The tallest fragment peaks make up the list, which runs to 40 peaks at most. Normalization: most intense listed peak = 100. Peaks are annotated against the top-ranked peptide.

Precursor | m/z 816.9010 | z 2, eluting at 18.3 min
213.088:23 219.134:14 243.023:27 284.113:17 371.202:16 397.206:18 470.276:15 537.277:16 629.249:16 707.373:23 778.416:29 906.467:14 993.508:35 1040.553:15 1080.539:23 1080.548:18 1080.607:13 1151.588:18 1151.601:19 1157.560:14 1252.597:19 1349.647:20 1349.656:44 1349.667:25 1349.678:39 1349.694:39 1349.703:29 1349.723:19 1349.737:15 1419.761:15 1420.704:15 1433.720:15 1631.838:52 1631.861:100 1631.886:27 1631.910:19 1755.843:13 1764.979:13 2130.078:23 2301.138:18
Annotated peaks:
- 537.277: y5+
- 707.373: y7+ +AV
- 778.416: y8+ +A
- 906.467: y9+ +Q
- 993.508: y10+ +S
- 1080.539: y11+ +S
- 1151.588: y12+ +A
- 1349.678: y14+ +PT
- 1420.704: y15+ +A
- 213.088: b2+ +DP
Best hit: DPAPTASSQAAVSARFG
Reliability: 99%
Also possible: -
Mods: none
Chemical formula: C69H109N21O25
Calculated mass: 1631.7903 Da
Explained intensity: 25%
Bond coverage: 9 of 16
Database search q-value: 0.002
From protein: Syntaxin-binding protein 2 (STXBP2, Q15833)
Residues: 501-517
Order not fixed by the main ion series: D1-P2, P4-T5, A11-V12, S13-G17

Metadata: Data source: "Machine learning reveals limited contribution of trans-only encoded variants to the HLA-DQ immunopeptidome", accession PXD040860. The material is from Homo sapiens. Protease treatment was omitted before the peptides were measured. Instrument of acquisition: TripleTOF 5600.